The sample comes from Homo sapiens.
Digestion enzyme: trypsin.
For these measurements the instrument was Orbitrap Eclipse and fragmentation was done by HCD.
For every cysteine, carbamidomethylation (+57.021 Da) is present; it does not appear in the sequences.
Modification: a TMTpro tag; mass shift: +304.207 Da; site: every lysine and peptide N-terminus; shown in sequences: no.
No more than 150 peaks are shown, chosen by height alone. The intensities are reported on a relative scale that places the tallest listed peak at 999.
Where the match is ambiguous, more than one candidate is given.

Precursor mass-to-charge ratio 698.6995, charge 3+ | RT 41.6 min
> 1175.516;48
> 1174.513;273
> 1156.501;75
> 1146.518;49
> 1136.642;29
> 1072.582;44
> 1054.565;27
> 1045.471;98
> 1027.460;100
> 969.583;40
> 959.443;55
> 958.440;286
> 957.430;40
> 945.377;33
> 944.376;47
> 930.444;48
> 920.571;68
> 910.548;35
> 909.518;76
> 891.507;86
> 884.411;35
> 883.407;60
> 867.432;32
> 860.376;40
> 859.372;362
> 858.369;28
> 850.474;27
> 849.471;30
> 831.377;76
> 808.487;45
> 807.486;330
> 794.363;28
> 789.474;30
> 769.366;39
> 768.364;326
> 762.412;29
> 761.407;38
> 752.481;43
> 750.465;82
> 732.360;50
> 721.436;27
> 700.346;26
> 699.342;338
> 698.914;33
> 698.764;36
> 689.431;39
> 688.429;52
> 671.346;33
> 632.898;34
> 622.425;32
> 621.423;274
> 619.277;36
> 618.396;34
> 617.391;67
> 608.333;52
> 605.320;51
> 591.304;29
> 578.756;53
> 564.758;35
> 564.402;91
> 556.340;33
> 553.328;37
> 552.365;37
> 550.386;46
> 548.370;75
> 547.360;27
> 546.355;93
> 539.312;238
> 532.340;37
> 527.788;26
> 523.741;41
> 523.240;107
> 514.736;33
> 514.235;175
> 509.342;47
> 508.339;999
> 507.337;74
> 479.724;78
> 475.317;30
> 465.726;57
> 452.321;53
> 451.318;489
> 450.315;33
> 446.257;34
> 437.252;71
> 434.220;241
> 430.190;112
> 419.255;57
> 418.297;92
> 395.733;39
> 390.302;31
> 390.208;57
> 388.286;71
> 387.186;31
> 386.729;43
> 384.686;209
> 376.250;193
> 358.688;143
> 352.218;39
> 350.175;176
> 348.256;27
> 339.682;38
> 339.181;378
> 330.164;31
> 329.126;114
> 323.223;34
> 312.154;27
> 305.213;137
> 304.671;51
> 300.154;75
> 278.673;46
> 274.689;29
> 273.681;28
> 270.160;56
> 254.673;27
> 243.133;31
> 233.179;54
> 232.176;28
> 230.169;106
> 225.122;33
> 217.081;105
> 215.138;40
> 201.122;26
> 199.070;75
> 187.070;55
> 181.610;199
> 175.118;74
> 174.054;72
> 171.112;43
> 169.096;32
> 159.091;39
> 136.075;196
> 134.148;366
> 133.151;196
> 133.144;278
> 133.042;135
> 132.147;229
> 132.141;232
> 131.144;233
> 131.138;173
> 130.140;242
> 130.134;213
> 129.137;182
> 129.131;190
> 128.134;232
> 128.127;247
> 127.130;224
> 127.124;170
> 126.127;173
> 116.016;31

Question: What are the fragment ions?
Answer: reporter ion (126.127), reporter ion (127.124), reporter ion (127.130), reporter ion (128.127), reporter ion (128.134), reporter ion (129.131), reporter ion (129.137), reporter ion (130.134), reporter ion (130.140), reporter ion (131.138), reporter ion (131.144), reporter ion (132.141), reporter ion (132.147), immonium C(cam) (133.042), reporter ion (133.144), reporter ion (133.151), reporter ion (134.148), immonium Y (136.075), internal LG (171.112), internal GE (187.070), internal SE-H2O (199.070), internal EL-CO (215.138), internal SE (217.081), internal EL-H2O (225.122), internal EL (243.133), y2^2 (254.673), internal ELG (300.154), intact tag (305.213), internal SEL-H2O (312.154), internal SEL (330.164), a1 (348.256), b1 (376.250), internal SELG (387.186), y5-NH3^2 (395.733), y1 (451.318), y1 M+1 (452.321), y2 (508.339), y2 M+1 (509.342), b2 (539.312), y3 (621.423), y3 M+1 (622.425), a3 (671.346), y4 (750.465), y5-H2O (789.474), y5 (807.486), y5 M+1 (808.487), a4 (831.377), b4 (859.372), b4 M+1 (860.376), y6 (920.571), a5 (930.444), b5 (958.440), b5 M+1 (959.443), b6-H2O (1027.460), b6 (1045.471), y8 (1136.642), a7 (1146.518), b7-H2O (1156.501), b7 (1174.513), b7 M+1 (1175.516)

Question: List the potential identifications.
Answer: AYCCVSELGELGK [0.99]